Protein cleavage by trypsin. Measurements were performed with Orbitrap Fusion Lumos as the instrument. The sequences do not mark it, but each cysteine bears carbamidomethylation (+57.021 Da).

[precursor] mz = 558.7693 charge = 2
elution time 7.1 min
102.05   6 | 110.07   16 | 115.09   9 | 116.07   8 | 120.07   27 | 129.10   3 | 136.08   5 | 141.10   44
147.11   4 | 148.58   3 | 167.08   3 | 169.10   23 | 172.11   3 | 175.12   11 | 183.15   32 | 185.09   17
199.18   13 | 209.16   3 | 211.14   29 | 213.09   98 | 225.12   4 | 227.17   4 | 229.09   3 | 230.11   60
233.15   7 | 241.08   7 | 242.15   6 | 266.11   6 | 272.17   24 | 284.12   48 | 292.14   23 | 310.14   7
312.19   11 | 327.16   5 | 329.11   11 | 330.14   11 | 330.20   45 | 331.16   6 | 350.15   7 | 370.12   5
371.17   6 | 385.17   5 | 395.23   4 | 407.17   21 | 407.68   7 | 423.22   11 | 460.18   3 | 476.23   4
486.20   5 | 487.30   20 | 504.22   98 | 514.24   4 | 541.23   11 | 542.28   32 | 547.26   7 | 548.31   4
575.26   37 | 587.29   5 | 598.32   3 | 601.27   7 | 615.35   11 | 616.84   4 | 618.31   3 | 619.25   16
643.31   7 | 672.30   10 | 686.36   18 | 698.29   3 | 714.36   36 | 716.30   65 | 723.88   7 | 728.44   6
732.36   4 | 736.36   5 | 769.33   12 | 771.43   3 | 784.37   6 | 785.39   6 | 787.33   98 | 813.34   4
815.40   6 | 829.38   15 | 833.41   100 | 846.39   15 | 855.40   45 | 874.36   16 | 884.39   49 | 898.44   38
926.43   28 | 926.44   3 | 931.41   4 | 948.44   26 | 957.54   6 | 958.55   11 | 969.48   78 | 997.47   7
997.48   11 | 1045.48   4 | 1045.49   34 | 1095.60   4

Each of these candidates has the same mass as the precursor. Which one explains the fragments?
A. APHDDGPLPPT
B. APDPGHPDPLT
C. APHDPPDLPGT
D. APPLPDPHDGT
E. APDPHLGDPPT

Option B: APDPGHPDPLT.

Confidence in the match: near certain
Identified fragments: y1-H2O at 102.05; imm. H at 110.07; y1 at 120.07; a2 at 141.10; b2 at 169.10; y2 at 233.15; b3-H2O at 266.11; b3 at 284.12; internal PGH at 292.14; internal PDP at 310.14; y3-H2O at 312.19; y3 at 330.20; internal HPD at 350.15; b8-H2O(2+) at 385.17; internal PDPL at 423.22; internal PDPGH at 504.22; y10-H2O(2+) at 514.24; y5 at 542.28; a6 at 547.26; b6 at 575.26; internal PDPGHP at 601.27; b7 at 672.30; y7 at 736.36; b8-H2O at 769.33; b8 at 787.33; y8-H2O at 815.40; y8 at 833.41; b9 at 884.39; y9 at 948.44; a10 at 969.48; b10 at 997.48; y10 at 1045.49